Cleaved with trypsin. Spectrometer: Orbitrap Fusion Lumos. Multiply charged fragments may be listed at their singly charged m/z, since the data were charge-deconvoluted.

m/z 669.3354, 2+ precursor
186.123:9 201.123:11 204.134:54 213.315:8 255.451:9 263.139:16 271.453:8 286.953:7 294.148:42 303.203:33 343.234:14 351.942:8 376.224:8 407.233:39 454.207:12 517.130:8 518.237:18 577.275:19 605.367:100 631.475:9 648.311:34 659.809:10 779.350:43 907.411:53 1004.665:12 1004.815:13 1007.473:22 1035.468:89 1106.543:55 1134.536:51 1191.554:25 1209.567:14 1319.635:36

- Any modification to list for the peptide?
  No modification to report.

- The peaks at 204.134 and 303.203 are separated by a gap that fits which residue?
  The spacing comes out at 99.069. That corresponds to valine (V), residue mass 99.068.

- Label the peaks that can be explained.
  y2-H2O (186.123) | y2 (204.134) | y3 (303.203) | b7 2+ (454.207) | b8 2+ (518.237) | b4 (577.275) | b5 (648.311) | b6 (779.350) | b7 (907.411) | a8 (1007.473) | b8 (1035.468) | a9 (1106.543) | b9 (1134.536) | b10 (1191.554)

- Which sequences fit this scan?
  #1 RYQEAMQQVGK	very high

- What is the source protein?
  GPN-loop GTPase 1 (NPA3, P47122), residues 359 to 369.